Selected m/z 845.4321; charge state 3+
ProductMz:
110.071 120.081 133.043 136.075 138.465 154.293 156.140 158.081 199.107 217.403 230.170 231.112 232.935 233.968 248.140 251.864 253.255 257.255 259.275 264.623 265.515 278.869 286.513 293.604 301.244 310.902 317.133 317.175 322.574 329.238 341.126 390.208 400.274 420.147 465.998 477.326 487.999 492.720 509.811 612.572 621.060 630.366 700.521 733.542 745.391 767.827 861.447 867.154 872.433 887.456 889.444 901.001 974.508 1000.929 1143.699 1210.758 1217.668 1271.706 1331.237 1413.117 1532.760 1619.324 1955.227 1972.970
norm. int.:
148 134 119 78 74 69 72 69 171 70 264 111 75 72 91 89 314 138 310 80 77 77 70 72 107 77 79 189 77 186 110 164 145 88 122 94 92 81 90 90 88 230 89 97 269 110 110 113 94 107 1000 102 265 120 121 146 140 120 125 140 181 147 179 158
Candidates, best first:
- [TMT6plex]-VATEDSGIPTC[Carbamidomethyl]TVGLWIDAGSR 0.90
Chemical formula: C106[13C]4H177N28[15N]O37S; Theoretical neutral mass: 2533.2685 Da; Intensity explained: 34%; Cleavages seen: 8 of 21; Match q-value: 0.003; Taxon: Mytilus galloprovincialis; Neutral mass: 2533.274 Da; Order not shown by the fragments: T3-E4, S6-G7, P9-V13, G14-D18, A19-R22
Ions assigned: 133.043 imm C(cam); 230.170 intact tag; 301.244 a1; 329.238 b1; 390.208 y4; 400.274 b2; 630.366 b4; 745.391 b5; 861.447 a7; 889.444 b7; 974.508 y9; 1532.760 y14

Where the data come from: Sample from Mytilus galloprovincialis. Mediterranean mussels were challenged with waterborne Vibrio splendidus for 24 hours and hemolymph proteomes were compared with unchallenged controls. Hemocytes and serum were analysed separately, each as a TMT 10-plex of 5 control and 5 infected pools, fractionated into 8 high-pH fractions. Sample conditions: run type: fraction series; material: hemocytes; tmt mix: 5 control and 5 Vibrio splendidus infected pools; fraction: high pH fraction 5. Digested with trypsin. Analysis was carried out on LTQ Orbitrap Elite.